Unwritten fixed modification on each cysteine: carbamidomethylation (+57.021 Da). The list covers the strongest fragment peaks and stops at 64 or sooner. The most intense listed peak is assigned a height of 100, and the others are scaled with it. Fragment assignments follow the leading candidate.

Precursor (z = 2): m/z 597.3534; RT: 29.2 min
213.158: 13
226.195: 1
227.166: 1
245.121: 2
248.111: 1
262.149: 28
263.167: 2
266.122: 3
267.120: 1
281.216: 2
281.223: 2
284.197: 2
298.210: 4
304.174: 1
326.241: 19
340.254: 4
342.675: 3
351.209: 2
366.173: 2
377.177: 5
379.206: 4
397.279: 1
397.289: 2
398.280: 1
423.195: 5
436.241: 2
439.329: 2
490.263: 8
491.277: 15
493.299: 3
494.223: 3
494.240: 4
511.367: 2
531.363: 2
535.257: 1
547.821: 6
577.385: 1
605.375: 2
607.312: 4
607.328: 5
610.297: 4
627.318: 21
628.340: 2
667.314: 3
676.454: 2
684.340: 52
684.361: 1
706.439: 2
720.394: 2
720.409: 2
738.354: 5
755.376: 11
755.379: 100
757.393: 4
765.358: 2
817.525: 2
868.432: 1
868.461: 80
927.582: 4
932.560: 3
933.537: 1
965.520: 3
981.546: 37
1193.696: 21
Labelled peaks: y2 262.149, y3 377.177, y4 490.263, y5 627.318, y6 684.340, y6(2+) 342.675, y7 755.379, y8 868.461, y9 981.546, y9(2+) 491.277, y10(2+) 547.821, b2 213.158, b3 326.241, b4 439.329, b8 817.525, b9 932.560, y2-NH3 245.121, y5-NH3 610.297, y6-NH3 667.314, y7-NH3 738.354, parent 1193.696, int(AGH) 266.122, int(IIA) 298.210, int(IAGH) 379.206, int(GHID) 423.195
Ranked matches:
1. VIIIAGHIDSR (0.50)
2. VILIAGHIDSR (0.50)
Leucine and isoleucine cannot be told apart here.

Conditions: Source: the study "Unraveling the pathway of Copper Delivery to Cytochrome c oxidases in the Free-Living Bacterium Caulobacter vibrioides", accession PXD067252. The material is from Caulobacter vibrioides NA1000. Protease for the digest: trypsin. Instrument of acquisition: timsTOF Pro.